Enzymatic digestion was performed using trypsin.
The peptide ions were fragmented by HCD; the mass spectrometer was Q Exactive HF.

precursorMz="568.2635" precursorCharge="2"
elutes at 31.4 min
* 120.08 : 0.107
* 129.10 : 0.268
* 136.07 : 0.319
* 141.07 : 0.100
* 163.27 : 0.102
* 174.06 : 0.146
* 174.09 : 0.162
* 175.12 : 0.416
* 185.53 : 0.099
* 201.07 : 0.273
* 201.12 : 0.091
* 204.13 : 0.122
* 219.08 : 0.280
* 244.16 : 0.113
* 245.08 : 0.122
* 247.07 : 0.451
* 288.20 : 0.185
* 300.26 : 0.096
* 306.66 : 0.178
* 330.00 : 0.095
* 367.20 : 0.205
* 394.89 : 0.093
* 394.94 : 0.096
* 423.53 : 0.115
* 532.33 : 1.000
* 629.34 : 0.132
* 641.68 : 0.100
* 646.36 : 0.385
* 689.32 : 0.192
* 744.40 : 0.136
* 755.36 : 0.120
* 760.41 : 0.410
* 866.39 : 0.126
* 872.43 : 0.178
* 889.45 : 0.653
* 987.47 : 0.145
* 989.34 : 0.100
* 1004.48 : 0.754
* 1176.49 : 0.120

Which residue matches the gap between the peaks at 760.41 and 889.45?
Gap 129.04: glutamate (E), residue mass 129.04.

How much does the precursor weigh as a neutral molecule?
A neutral mass of 1134.512 Da follows from (m/z − 1.00728) × 2.

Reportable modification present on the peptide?
No, none to report.

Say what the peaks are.
y1 (175.12), y2 (288.20), y4 (532.33), y5 (646.36), y6 (760.41), y7 (889.45), y8 (1004.48), b2 (247.07), y5-NH3 (629.34), y7-NH3 (872.43), a2 (219.08), DE internal (245.08), immonium F (120.08)

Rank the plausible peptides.
MDENNPFLR
How sure: firm, 99%

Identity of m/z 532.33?
Peak at m/z 532.33, assigned y4: the last 4 residues (PFLR), charge 1+.

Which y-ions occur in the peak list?
y1, y2, y4, y5, y6, y7 and y8.

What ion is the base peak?
At m/z 532.33: y4, corresponding to the last 4 residues (PFLR), charge 1+.